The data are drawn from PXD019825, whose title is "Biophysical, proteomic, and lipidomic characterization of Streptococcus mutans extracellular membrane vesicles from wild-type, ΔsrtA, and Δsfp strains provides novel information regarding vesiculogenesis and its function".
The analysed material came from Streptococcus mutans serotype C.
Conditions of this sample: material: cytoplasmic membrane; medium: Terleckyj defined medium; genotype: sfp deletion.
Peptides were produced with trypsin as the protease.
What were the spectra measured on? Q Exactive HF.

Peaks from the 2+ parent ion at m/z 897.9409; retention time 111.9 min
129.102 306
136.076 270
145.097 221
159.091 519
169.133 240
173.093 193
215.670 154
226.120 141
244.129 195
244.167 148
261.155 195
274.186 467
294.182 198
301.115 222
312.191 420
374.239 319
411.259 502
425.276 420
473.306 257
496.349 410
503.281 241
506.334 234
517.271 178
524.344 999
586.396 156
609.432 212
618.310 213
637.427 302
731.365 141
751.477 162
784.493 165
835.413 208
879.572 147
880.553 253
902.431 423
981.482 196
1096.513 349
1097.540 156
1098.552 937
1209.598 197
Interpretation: TAQGDLIDSYLDKLGDA
Posterior probability: 90%
Elemental formula: C77H123N19O30
Calculated monoisotopic mass: 1793.8683 Da
Share of listed intensity explained: 16%
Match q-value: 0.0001
Protein: ATP synthase subunit b (atpF, P95785)
Residues: 149-165
Neutral mass: 1793.867 Da
Residues the ladder does not order: T1-A2, Q3-L6, S9-L11, K13-A17
Peak identities: immonium Y at 136.076, a2 at 145.097, b2 at 173.093, y5 at 503.281, y6 at 618.310, y9 at 981.482, y10 at 1096.513, y11 at 1209.598